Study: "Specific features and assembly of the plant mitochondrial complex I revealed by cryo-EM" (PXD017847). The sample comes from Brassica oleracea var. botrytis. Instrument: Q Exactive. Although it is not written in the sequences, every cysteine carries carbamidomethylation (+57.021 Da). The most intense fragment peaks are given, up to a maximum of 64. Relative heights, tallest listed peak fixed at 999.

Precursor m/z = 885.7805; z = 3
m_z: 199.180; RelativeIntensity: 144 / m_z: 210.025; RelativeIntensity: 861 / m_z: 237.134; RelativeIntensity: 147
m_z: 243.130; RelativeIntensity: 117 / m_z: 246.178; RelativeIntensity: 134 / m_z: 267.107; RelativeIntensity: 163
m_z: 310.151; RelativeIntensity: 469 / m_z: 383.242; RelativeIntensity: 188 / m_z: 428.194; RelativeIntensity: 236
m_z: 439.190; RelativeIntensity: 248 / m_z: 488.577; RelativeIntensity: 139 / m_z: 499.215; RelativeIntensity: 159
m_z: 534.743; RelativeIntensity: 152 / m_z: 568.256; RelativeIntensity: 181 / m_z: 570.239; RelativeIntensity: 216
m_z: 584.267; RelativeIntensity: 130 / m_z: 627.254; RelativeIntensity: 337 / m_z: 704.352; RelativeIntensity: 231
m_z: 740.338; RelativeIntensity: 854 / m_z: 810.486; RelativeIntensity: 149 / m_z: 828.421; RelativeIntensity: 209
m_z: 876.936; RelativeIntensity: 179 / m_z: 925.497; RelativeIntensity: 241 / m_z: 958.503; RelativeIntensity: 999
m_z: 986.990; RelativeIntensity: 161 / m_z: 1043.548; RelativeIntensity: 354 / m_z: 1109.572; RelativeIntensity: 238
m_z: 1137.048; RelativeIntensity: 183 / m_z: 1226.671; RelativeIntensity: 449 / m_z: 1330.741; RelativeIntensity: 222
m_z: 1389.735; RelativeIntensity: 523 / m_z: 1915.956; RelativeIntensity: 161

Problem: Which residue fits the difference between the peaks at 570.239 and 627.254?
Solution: Gap of 57.015 observed, consistent with residue mass 57.021 for glycine (G).

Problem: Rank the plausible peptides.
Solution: TAHEMGIPCVAVYSTIDKDALHVK, probability 0.99

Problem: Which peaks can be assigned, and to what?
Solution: 237.134 (HV internal) | 246.178 (y2) | 267.107 (HE internal) | 310.151 (b3) | 383.242 (y3) | 428.194 (GIPC internal) | 439.190 (b4) | 499.215 (b9^2) | 570.239 (b5) | 584.267 (b11^2) | 627.254 (b6) | 740.338 (b7) | 810.486 (y7) | 828.421 (y22^3) | 925.497 (y8) | 958.503 (y17^2) | 1043.548 (y19^2) | 1137.048 (b21^2) | 1226.671 (y11) | 1389.735 (y12) | 1915.956 (y17)